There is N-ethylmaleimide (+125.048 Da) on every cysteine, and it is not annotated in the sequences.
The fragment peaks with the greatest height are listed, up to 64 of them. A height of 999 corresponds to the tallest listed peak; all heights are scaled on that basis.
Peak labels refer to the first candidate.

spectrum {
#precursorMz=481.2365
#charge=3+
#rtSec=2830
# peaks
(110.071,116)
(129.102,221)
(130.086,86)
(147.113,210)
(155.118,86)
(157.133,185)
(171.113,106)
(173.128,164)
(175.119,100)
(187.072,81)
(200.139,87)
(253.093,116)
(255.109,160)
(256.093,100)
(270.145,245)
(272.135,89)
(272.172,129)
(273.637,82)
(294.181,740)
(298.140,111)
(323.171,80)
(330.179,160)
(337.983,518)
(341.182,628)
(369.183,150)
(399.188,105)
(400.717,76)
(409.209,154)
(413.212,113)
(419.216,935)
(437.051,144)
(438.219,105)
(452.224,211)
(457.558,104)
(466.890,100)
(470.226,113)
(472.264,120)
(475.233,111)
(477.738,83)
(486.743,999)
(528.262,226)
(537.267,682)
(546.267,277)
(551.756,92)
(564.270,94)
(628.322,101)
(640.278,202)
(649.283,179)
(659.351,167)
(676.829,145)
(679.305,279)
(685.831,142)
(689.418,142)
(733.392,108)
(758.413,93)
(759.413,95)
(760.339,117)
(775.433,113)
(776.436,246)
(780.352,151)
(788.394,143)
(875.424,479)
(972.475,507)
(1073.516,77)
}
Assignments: 486.743 [y(8)++] | 419.216 [y(11)+++] | 294.181 [y(2)+] | 537.267 [y(9)++] | 972.475 [y(8)+] | 875.424 [y(7)+] | 679.305 [PSELHD internal] | 546.267 [y(4)+] | 528.262 [y(4)-H2O+] | 129.102 [y(1)-H2O+] | 147.113 [y(1)+] | 659.351 [y(5)+] | 330.179 [y(5)++] | 409.209 [y(3)+] | 676.829 [y(12)-H2O++] | 788.394 [y(6)+] | 685.831 [y(12)++] | 110.071 [immonium H] | 253.093 [HD internal] | 470.226 [b(5)+] | 298.140 [DS[Dehydrated]L internal] | 475.233 [precursor-H2O+++] | 399.188 [DS[Dehydrated]LT internal] | 438.219 [y(7)++] | 457.558 [y(12)+++] | 628.322 [y(11)++] | 256.093 [b(3)+] | 130.086 [y(1)-NH3+] | 477.738 [y(8)-H2O++] | 273.637 [y(4)++] | 187.072 [b(2)+] | 1073.516 [y(9)+]
Peptide: ADS[Dehydrated]LTPSELHDFK (0.75); alternatively ADSLT[Dehydrated]PSELHDFK (0.10); alternatively something else (0.15)
Neutral mass: 1440.688 Da

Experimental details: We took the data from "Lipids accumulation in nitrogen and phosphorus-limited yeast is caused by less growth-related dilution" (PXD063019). Species in the dataset: Yarrowia lipolytica and Rhodotorula toruloides. Sample details: strain: IFO0880; material: cells; method: label-free data-dependent acquisition, Orbitrap Fusion Lumos. For digestion, trypsin was used. Peptide fragmentation: HCD.